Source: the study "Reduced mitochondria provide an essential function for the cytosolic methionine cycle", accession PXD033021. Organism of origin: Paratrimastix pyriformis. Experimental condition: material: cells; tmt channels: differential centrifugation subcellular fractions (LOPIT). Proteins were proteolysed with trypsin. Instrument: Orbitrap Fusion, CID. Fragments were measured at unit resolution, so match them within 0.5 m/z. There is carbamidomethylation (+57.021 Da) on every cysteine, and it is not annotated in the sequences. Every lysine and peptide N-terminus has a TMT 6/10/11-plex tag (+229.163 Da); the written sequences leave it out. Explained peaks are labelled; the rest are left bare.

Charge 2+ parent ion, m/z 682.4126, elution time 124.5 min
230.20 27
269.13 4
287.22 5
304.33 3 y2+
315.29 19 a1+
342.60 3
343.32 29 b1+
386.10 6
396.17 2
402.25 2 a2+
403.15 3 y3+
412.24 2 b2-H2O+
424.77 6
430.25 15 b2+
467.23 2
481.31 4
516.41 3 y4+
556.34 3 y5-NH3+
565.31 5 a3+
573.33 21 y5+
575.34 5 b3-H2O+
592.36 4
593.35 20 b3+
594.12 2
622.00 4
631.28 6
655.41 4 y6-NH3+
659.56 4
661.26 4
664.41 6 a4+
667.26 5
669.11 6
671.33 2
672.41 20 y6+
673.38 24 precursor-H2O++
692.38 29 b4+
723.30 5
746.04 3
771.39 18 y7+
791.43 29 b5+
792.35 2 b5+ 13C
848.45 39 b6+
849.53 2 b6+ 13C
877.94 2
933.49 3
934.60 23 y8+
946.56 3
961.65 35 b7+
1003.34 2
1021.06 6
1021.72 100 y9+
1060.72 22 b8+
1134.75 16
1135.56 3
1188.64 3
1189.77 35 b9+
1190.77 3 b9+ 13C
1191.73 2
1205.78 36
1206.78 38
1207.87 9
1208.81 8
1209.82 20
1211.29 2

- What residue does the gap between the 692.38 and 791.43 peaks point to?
  Delta = 99.05; match: valine (V) (residue mass 99.07).

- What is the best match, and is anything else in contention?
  {"ISYVVGLVER": "99%"}

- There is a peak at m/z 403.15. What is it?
  The peak at m/z 403.15 is y3+: the last 3 residues (VER), charge 1+.

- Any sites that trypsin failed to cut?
  There are none.